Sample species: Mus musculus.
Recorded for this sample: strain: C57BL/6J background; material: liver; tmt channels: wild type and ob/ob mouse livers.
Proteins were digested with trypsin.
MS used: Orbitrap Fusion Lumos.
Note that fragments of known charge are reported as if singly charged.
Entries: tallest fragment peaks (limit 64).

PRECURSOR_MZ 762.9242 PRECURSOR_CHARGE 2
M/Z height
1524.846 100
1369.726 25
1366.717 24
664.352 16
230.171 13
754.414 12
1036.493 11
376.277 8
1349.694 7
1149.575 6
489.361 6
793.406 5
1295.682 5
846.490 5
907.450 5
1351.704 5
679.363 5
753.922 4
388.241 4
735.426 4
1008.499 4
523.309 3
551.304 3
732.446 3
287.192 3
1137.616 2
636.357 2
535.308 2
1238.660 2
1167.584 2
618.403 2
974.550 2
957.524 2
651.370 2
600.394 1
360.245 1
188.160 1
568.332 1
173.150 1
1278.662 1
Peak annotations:
376.277	y1 +K(tmt)
489.361	y2 +L
618.403	y3 +E
732.446	y4 +N
846.490	y5 +N
974.550	y6 +Q
1137.616	y7 +Y
1238.660	y8 +T
287.192	b1 +(tmt)-G
388.241	b2 +T
551.304	b3 +Y
679.363	b4 +Q
793.406	b5 +N
907.450	b6 +N
1036.493	b7 +E
1149.575	b8 +L
600.394	y3-H2O
957.524	y6-NH3
360.245	a2
523.309	a3
651.370	a4
1008.499	a7
753.922	p-H2O++
754.414	p-NH3++
1524.846	p
230.171	tag ion
Candidates, best first: {"(tmt)-GTYQNNELK(tmt)": "confident, 99%"}
Modified residues: a TMT 6/10/11-plex tag on the N-terminus and a TMT 6/10/11-plex tag on K9
Formula: C61[13C]8H111N15[15N]2O21
Theoretical neutral mass: 1523.8350 Da
Share of listed intensity explained: 69%
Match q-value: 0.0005
From protein: Apolipoprotein B-100 (Apob, E9Q414)
Location: 1829-1837
Measured neutral mass: 1523.834 Da
Residues the ladder does not order: none